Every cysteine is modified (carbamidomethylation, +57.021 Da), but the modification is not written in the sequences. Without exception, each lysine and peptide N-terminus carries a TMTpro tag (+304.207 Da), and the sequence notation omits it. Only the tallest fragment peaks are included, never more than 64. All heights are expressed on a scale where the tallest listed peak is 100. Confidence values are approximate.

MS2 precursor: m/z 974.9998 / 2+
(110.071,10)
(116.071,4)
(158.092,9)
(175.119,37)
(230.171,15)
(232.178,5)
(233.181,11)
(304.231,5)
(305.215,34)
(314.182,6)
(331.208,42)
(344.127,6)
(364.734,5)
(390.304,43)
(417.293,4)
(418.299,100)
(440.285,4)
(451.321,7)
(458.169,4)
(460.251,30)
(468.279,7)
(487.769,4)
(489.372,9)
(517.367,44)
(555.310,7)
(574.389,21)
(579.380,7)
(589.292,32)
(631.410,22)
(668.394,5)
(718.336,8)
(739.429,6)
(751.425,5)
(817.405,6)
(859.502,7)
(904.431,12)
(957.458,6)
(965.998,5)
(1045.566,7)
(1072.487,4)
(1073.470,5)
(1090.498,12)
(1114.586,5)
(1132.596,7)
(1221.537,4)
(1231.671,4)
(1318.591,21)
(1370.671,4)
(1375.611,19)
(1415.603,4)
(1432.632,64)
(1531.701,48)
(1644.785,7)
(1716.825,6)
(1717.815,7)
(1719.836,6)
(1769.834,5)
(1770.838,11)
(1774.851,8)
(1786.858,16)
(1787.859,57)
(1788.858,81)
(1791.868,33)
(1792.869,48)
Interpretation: LVGGPMDASVEEEGVR (99%)
Modified residues: only the fixed ones | Error: -2.4 ppm | Matched intensity: 63% | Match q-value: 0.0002 | Organism: Homo sapiens
Assignments: 418.299: b_1+, 1432.632: y_14+, 1531.701: y_15+, 517.367: b_2+, 390.304: a_1+, 331.208: y_3+, 175.119: y_1+, 305.215: intact tag, 589.292: y_5+, 460.251: y_4+, 631.410: b_4+, 1318.591: y_12+, 574.389: b_3+, 1375.611: y_13+, 1090.498: y_10+, 904.431: y_8+, 489.372: a_2+, 158.092: y_1-NH3+, 718.336: y_6+, 859.502: b_6+, 1132.596: b_9+, 1045.566: b_8+, 817.405: y_7+, 344.127: internal-PMD, 957.458: y_9-H2O+, 314.182: y_3-NH3+, 1073.470: y_10-NH3+, 1114.586: b_9-H2O+, 965.998: precursor-H2O++, 1231.671: b_10+, 1221.537: y_11+, 1072.487: y_10-H2O+, 1415.603: y_14-NH3+

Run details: The specimen is from Homo sapiens. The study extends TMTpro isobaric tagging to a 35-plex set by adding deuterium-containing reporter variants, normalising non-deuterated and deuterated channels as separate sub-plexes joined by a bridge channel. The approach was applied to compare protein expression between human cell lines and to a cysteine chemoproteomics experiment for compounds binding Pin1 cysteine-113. Experimental condition: material: cells. Enzyme used for proteolysis: trypsin. Fragmentation method: HCD.